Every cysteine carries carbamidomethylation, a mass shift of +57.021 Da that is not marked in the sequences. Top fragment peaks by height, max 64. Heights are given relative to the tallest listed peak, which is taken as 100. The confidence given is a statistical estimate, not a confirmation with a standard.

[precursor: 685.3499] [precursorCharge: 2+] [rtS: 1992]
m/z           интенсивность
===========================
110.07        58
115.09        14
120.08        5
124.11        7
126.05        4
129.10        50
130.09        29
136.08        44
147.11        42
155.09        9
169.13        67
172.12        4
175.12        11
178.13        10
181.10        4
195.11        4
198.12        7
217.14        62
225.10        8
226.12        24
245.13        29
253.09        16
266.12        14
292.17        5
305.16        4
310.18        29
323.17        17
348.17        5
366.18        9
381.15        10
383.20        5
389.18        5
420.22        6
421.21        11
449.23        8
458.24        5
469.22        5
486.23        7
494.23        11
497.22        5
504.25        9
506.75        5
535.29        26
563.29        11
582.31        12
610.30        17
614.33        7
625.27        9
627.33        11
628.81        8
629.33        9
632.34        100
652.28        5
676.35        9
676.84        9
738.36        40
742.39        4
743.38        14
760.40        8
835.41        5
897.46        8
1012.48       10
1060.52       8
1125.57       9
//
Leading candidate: LMLDHQPPQYK
Match confidence: 0.99
Modifications: none; Share of listed intensity explained: 79%; Cleavages seen: 9 of 10; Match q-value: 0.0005; Peptide ends: one end was not made by the enzyme
Fragment matches:
immonium H 110.07
y1-H2O 129.10
y1-NH3 130.09
immonium Y 136.08
y1 147.11
internal PP 195.11
internal QP-CO 198.12
a2 217.14
internal DH-CO 225.10
internal QP 226.12
b2 245.13
internal DH 253.09
internal HQ 266.12
y2-H2O 292.17
y2 310.18
internal QPP 323.17
internal LDH 366.18
internal DHQ 381.15
internal PQY 389.18
y3-H2O 420.22
y3-NH3 421.21
y7++ 449.23
internal PPQY 486.23
internal LDHQ 494.23
internal MLDH 497.22
y8++ 506.75
y4 535.29
y9++ 563.29
a5 582.31
b5 610.30
y10++ 628.81
y5 632.34
prec-H2O++ 676.35
prec-NH3++ 676.84
b6 738.36
y6-NH3 743.38
y6 760.40
b7 835.41
y7 897.46
y8 1012.48
b9 1060.52
y9 1125.57

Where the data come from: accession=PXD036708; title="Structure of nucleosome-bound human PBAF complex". Organism(s): Homo sapiens. Experimental condition: strain: Expi293F; material: purified recombinant PBAF complex bound to acetylated nucleosome; treatment: DSS cross-linking with ADP-BeF3. Digestion: trypsin. MS instrument: Q Exactive | fragmentation: HCD.